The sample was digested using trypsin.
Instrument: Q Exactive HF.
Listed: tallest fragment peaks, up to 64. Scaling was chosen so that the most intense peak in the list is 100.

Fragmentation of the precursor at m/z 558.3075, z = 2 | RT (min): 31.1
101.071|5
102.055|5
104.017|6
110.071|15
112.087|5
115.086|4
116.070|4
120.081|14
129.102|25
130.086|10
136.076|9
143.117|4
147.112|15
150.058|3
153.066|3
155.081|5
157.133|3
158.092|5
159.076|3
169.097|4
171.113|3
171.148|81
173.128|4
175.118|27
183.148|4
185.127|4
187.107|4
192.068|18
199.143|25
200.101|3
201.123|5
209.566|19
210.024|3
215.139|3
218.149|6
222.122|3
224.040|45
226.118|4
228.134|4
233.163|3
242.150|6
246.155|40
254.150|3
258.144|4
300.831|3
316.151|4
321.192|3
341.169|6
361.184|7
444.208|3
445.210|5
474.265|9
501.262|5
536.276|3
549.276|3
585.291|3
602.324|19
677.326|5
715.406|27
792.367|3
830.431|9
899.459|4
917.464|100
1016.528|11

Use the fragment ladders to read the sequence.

Precursor m/z = 558.3075, charge = 2+, neutral mass = 1114.600 Da.

y ions in order from the C-terminus, measured from water plus a proton (19.018):
y1 175.118: +156.100 = R
y2 246.155: +71.037 = A
y3 361.184: +115.029 = D
y4 474.265: +113.081 = L/I
y5 602.324: +128.059 = Q
y6 715.406: +113.082 = L/I
y7 830.431: +115.025 = D
y8 917.464: +87.033 = S
y9 1016.528: +99.064 = V
The whole peptide (MH+) lies 99.08 above the last y ion, matching V

The sequence assigned to this spectrum is VVSDLQLDAR, and its computed mass is 1114.598 Da. Note that the steps do not separate L from I.

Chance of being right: 0.99
Explained peaks: 101.071: immonium Q, 112.087: immonium R-NH3, 158.092: y1-NH3, 169.097: int VS-H2O, 171.148: a2, 175.118: y1, 187.107: int VS, 199.143: b2, 242.150: int LQ, 246.155: y2, 316.151: int SDL, 361.184: y3, 444.208: int SDLQ, 474.265: y4, 585.291: y5-NH3, 602.324: y5, 715.406: y6, 830.431: y7, 899.459: y8-H2O, 917.464: y8, 1016.528: y9